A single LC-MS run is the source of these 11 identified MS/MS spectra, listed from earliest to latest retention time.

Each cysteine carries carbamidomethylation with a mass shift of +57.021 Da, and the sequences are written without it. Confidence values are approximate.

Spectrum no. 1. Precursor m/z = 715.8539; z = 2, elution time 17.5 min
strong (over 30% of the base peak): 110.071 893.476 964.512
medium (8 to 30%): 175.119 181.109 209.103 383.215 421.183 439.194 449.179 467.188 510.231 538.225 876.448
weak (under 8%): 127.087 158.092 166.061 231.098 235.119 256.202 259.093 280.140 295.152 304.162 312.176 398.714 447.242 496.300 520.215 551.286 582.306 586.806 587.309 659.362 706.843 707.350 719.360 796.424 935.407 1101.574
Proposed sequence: EEAHAPHYIAHR (0.99)
Molecular formula: C63H91N21O18; Monoisotopic mass: 1429.6851 Da; Error: +5.7 ppm; Species: Homo sapiens; Neutral mass: 1429.693 Da
Identified fragments: 893.476 y7+; 110.071 immonium H; 964.512 y8+; 467.188 b4+; 175.119 y1+; 209.103 int(AH); 449.179 b4-H2O+; 181.109 int(AH-CO); 538.225 b5+; 510.231 a5+; 439.194 a4+; 383.215 y3+; 876.448 y7-NH3+; 796.424 y6+; 659.362 y5+; 496.300 y4+; 280.140 int(AHA); 520.215 b5-H2O+; 719.360 int(PHYIAH); 1101.574 y9+; 398.714 y6++; 447.242 y7++; 259.093 b2+; 587.309 y10++ iso1; 235.119 int(PH); 231.098 a2+; 582.306 int(PHYIA); 707.350 p-H2O++ iso1; 312.176 y2+; 586.806 y10++; 706.843 p-H2O++; 295.152 y2-NH3+; 158.092 y1-NH3+; 935.407 b8+; 551.286 y9++

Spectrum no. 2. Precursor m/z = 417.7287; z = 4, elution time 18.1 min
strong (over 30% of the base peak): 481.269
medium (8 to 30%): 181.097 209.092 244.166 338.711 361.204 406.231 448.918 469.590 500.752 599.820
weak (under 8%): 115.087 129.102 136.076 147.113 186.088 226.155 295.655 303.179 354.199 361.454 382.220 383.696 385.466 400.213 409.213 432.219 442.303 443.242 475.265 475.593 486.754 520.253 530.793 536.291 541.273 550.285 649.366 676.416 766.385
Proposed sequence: EPPQRPASEPHVVPK (0.99)
Molecular formula: C74H118N22O22; Monoisotopic mass: 1666.8791 Da; Error: +3.9 ppm; Species: Homo sapiens; Neutral mass: 1666.886 Da
Identified fragments: 481.269 y13+++; 209.092 b2-H2O+; 338.711 y6++; 448.918 y12+++; 406.231 y11+++; 244.166 y2+; 361.204 y13++++; 530.793 y10++; 361.454 y13++++ iso1; 385.466 y14++++; 129.102 y1-H2O+; 147.113 y1+; 382.220 int(PQR); 676.416 y6+; 226.155 y2-H2O+; 295.655 b5-H2O++; 354.199 y10+++; 432.219 b8++; 442.303 y4+

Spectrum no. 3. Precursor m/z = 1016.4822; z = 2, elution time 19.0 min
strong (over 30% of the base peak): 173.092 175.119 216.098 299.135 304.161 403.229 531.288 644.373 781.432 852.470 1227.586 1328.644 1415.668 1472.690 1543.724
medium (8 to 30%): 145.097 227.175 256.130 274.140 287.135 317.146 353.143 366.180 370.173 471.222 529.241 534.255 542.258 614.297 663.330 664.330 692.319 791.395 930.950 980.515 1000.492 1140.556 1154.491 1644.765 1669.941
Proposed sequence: TATNTAGSTSCQAHLQVER (0.99)
Molecular formula: C80H134N28O32S; Monoisotopic mass: 2030.9440 Da; Error: +2.9 ppm; Species: Homo sapiens; Neutral mass: 2030.950 Da
Identified fragments: 1472.690 y13+; 1227.586 y10+; 175.119 y1+; 173.092 b2+; 781.432 y6+; 1543.724 y14+; 531.288 y4+; 216.098 int(TN); 1328.644 y11+; 852.470 y7+; 644.373 y5+; 304.161 y2+; 1415.668 y12+; 299.135 int(TNT-H2O); 403.229 y3+; 317.146 int(TNT); 980.515 y8+; 370.173 b4-H2O+; 287.135 y2-NH3+; 1140.556 y9+; 542.258 b6-H2O+; 471.222 b5-H2O+; 274.140 b3+; 1644.765 y15+; 145.097 a2+; 256.130 b3-H2O+; 614.297 y10++

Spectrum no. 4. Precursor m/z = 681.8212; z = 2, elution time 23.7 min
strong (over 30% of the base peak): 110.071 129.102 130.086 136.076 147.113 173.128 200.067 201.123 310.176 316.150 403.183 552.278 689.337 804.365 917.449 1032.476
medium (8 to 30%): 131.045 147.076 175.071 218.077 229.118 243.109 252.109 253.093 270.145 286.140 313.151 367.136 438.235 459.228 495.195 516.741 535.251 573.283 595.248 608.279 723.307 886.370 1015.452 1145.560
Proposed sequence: [Carbamyl]-SSLDIDHNQYK (0.99)
Molecular formula: C57H87N17O22; Monoisotopic mass: 1361.6212 Da; Error: +4.9 ppm; Neutral mass: 1361.628 Da
Identified fragments: 200.067 b2-H2O+; 1032.476 y8+; 804.365 y6+; 689.337 y5+; 552.278 y4+; 316.150 int(SLD); 136.076 immonium Y; 147.113 y1+; 310.176 y2+; 917.449 y7+; 173.128 int(SL-CO); 201.123 int(SL); 129.102 y1-H2O+; 110.071 immonium H; 130.086 y1-NH3+; 495.195 int(DHNQ); 516.741 y8++; 313.151 b3-H2O+; 229.118 int(LD); 1015.452 y8-NH3+; 131.045 b1+; 459.228 y7++; 243.109 int(NQ); 218.077 b2+; 252.109 int(HN); 573.283 y9++; 438.235 y3+; 1145.560 y9+; 535.251 y4-NH3+; 367.136 int(DHN); 253.093 int(DH)

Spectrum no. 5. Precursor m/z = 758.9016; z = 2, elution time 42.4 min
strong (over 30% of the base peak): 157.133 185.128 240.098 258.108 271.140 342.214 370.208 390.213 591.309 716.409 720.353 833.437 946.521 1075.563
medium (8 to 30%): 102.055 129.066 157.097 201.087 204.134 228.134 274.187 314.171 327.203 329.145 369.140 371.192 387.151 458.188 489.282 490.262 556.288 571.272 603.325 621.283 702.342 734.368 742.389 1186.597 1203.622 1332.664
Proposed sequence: LAEQELIETSERV (0.99)
Molecular formula: C64H109N17O25; Monoisotopic mass: 1515.7781 Da; Error: +7.0 ppm; Neutral mass: 1515.789 Da
Identified fragments: 833.437 y7+; 720.353 y6+; 946.521 y8+; 1075.563 y9+; 185.128 b2+; 591.309 y5+; 157.133 a2+; 240.098 int(EQ-H2O); 258.108 int(EQ); 1203.622 y10+; 369.140 int(EQE-H2O); 314.171 b3+; 571.272 b5+; 490.262 y4+; 1332.664 y11+; 201.087 int(AE); 1186.597 y10-NH3+; 274.187 y2+; 371.192 int(QEL); 329.145 int(AEQ); 102.055 immonium E; 387.151 int(EQE); 458.188 int(AEQE)

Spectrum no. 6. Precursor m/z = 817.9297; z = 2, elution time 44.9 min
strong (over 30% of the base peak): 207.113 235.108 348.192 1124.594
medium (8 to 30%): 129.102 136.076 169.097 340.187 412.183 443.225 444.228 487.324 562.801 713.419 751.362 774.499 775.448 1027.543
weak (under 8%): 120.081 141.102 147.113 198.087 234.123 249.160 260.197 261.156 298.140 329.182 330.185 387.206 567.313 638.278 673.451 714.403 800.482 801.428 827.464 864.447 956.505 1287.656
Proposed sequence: SFIYPAQ[Deamidated]NPELLNK (0.95)
Molecular formula: C76H115N17O23; Monoisotopic mass: 1633.8352 Da; Error: +5.9 ppm; Species: Homo sapiens; Neutral mass: 1633.845 Da
Identified fragments: 235.108 b2+; 207.113 a2+; 1124.594 y10+; 348.192 b3+; 713.419 y6+; 412.183 int(PAQ[Deamidated]N); 136.076 immonium Y; 562.801 y10++; 129.102 y1-H2O+; 487.324 y4+; 340.187 int(PEL); 1027.543 y9+; 169.097 int(PA); 261.156 y2+; 638.278 int(PAQ[Deamidated]NPE); 1287.656 y11+; 147.113 y1+; 827.464 y7+; 120.081 immonium F; 956.505 y8+; 298.140 int(PAQ[Deamidated]); 567.313 int(PELLN); 141.102 int(PA-CO)

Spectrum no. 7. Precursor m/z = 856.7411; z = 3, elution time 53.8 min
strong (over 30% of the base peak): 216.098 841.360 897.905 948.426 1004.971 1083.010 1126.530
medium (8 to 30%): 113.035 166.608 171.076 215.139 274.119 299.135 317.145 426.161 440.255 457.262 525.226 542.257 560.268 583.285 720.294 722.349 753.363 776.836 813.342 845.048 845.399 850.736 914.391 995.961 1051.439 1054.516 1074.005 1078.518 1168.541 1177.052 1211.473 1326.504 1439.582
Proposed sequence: TNTSGVLTLEILDCHTDDSGTYR (0.99)
Molecular formula: C106H170N30O42S; Monoisotopic mass: 2567.1810 Da; Error: +8.0 ppm; Species: Homo sapiens; Neutral mass: 2567.201 Da
Identified fragments: 948.426 y16++; 216.098 b2+; 1004.971 y17++; 1126.530 y20++; 897.905 y15++; 841.360 y14++; 1083.010 y19++; 1177.052 y21++; 317.145 b3+; 583.285 y5+; 1439.582 y12+; 776.836 y13++; 850.736 p-H2O+++; 1211.473 y10+; 1051.439 y9+; 1054.516 y18++; 299.135 b3-H2O+; 560.268 b6+; 542.257 b6-H2O+; 914.391 y8+; 1074.005 y19-H2O++; 1326.504 y11+; 995.961 y17-H2O++; 1168.541 y21-NH3++; 720.294 y12++; 215.139 int(LT); 813.342 y7+

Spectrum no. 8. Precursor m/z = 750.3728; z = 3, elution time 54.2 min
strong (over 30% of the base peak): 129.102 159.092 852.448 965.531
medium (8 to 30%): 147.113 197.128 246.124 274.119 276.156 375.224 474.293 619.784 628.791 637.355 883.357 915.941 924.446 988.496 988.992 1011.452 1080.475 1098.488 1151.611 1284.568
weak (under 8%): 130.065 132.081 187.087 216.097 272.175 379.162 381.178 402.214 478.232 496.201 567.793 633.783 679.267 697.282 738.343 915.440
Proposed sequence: SWKPPADDGGSWITNYVVEK (0.99)
Molecular formula: C103H149N25O32; Monoisotopic mass: 2248.0800 Da; Error: +7.3 ppm; Species: Homo sapiens; Neutral mass: 2248.097 Da
Identified fragments: 852.448 y7+; 159.092 immonium W; 129.102 y1-H2O+; 965.531 y8+; 274.119 b2+; 1098.488 b11+; 246.124 a2+; 375.224 y3+; 924.446 y17++; 1151.611 y9+; 1080.475 b11-H2O+; 988.992 y18++ iso1; 276.156 y2+; 637.355 y5+; 147.113 y1+; 915.941 y17-H2O++ iso1; 1011.452 b10+; 474.293 y4+; 1284.568 b12+; 988.496 y18++; 402.214 b3+; 478.232 int(TNYV); 915.440 y17-H2O++; 633.783 b12-H2O++; 381.178 int(PPAD); 567.793 y9-NH3++; 379.162 int(TNY); 496.201 int(PPADD); 216.097 int(TN)

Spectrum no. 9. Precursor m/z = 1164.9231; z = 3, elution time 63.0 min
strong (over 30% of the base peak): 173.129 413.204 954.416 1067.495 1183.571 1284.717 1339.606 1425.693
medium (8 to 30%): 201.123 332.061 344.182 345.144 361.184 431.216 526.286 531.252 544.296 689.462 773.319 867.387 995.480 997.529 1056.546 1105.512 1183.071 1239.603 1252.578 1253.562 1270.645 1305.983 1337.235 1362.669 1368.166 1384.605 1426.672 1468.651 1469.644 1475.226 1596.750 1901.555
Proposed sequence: TVTELVDSGILRPSTVNELESGQISYDEVGER (0.90)
Molecular formula: C148H242N40O57; Monoisotopic mass: 3491.7268 Da; Error: +5.9 ppm; Species: Homo sapiens; Neutral mass: 3491.747 Da
Identified fragments: 954.416 y8+; 1284.717 b12+; 1339.606 y12+; 1183.571 y21++ iso1; 1067.495 y9+; 173.129 a2+; 1425.693 y26++; 413.204 b4-H2O+; 201.123 b2+; 526.286 b5-H2O+; 1239.603 y22++; 1252.578 y11+; 1469.644 y13+ iso1; 1368.166 y25++; 361.184 y3+; 1475.226 y27++; 1468.651 y13+; 544.296 b5+; 1183.071 y21++; 431.216 b4+; 867.387 y7+; 344.182 int(TEL); 997.529 b10-H2O+

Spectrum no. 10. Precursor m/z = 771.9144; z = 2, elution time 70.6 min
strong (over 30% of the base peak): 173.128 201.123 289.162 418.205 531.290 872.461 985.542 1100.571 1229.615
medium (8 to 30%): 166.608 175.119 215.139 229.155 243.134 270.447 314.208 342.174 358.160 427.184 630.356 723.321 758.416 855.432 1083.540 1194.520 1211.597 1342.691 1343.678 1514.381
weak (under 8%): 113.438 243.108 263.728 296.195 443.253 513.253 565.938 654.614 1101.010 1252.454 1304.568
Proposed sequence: SLLEDLNQVIENR (0.99)
Molecular formula: C65H111N19O24; Monoisotopic mass: 1541.8049 Da; Error: +6.0 ppm; Species: Homo sapiens; Neutral mass: 1541.814 Da
Identified fragments: 173.128 a2+; 201.123 b2+; 872.461 y7+; 1229.615 y10+; 1100.571 y9+; 985.542 y8+; 531.290 y4+; 289.162 y2+; 418.205 y3+; 358.160 int(LED); 630.356 y5+; 243.134 int(LE); 758.416 y6+; 314.208 b3+; 1342.691 y11+; 175.119 y1+; 215.139 int(LE-CO); 855.432 y7-NH3+; 1211.597 y10-H2O+; 1083.540 y9-NH3+; 243.108 int(NQ); 296.195 b3-H2O+; 443.253 b4+

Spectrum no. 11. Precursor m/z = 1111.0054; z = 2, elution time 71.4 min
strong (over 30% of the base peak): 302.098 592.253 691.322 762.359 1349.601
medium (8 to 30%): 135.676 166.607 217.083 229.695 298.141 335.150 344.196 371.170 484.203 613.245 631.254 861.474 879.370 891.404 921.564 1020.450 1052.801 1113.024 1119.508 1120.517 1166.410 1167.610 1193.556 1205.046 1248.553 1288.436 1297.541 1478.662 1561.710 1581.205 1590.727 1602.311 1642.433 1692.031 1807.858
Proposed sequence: DADLSQ[Deamidated]LQTEVEEAVQECR (0.95)
Molecular formula: C89H145N25O39S; Monoisotopic mass: 2219.9852 Da; Error: +5.0 ppm; Species: Homo sapiens; Neutral mass: 2219.996 Da
Identified fragments: 302.098 b3+; 1349.601 y11+; 592.253 y4+; 691.322 y5+; 762.359 y6+; 1120.517 y9+ iso1; 1119.508 y9+; 1590.727 y13+; 891.404 y7+; 1248.553 y10+; 631.254 b6+; 613.245 b6-H2O+; 1020.450 y8+; 335.150 y2+; 217.083 int(SQ[Deamidated]); 484.203 b5-H2O+

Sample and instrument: The origin of the sample is Homo sapiens. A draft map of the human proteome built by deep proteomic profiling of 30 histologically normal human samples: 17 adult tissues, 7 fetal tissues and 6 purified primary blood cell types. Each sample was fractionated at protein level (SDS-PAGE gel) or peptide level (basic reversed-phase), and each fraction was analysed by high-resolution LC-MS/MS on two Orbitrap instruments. Sample conditions: clinical group: histologically normal; time: adult; material: heart; extract: basic reversed-phase peptide fractionation; method: basic reversed-phase fractionation, LTQ Orbitrap Velos; fraction: 10. The data were collected using HCD fragmentation.